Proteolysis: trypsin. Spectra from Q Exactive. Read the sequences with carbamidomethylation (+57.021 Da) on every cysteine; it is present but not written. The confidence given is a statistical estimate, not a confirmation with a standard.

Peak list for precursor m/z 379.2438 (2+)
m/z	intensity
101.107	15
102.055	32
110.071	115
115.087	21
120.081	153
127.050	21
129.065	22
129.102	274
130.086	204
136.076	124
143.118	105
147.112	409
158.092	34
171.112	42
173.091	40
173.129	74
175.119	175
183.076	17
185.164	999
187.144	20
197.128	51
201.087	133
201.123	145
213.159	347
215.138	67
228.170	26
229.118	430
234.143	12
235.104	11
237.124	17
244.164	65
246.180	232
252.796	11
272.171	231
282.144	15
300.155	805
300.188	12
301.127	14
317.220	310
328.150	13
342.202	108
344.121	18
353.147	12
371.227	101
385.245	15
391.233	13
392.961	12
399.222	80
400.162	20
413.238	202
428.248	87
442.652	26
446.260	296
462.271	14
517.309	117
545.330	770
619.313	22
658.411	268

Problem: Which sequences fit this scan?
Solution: VLVEAVK
Confidence: near certain, 99%

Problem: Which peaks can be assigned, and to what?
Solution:
147.112 → y_1
246.180 → y_2
317.220 → y_3
446.260 → y_4
545.330 → y_5
658.411 → y_6
213.159 → b_2
129.102 → y_1-H2O
130.086 → y_1-NH3
228.170 → y_2-H2O
300.188 → y_3-NH3
428.248 → y_4-H2O
185.164 → a_2
143.118 → internal AV-CO
171.112 → internal AV
173.091 → internal EA-CO
183.076 → internal EA-H2O
201.087 → internal EA
201.123 → internal VE-CO
229.118 → internal VE
282.144 → internal VEA-H2O
300.155 → internal VEA
342.202 → internal LVE
399.222 → internal VEAV
413.238 → internal LVEA
101.107 → imm. K
102.055 → imm. E

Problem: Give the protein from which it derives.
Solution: HDIG domain-containing protein (SAMN04487977_104235, A0A1H9G0C9, Treponema bryantii), residues 193 to 199; it is shared, with other genes numbering 1.